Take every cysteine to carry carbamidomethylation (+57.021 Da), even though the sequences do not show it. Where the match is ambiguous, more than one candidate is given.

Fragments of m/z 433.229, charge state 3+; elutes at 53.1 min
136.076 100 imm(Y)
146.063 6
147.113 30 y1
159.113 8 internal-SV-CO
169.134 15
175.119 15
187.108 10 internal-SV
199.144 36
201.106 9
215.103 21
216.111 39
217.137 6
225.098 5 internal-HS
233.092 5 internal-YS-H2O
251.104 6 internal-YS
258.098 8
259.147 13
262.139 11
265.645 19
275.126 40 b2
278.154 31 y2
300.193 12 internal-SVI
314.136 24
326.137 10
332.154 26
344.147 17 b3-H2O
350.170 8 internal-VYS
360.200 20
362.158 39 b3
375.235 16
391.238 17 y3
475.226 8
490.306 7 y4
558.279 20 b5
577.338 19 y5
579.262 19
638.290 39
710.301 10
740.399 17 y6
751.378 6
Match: HHSPVYSVIMK
Chance of being right: 0.99
Next best: nothing close
Modifications: none | Calculated mass: 1296.6649 Da | Explained intensity: 51% | Cleavages seen: 8 of 10 | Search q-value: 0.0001 | Source protein: Egg-specific protein (693022, Q17219) | Stretches of unproven order: P4-V5

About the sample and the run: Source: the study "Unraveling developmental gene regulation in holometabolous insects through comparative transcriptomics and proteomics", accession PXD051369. The sample was sourced from Bombyx mori. Sample details: material: whole animal; time: egg, freshly laid (white); stage: egg. Peptides were produced with trypsin as the protease. Mass spectrometer: Orbitrap Exploris 480. Fragmentation method: HCD.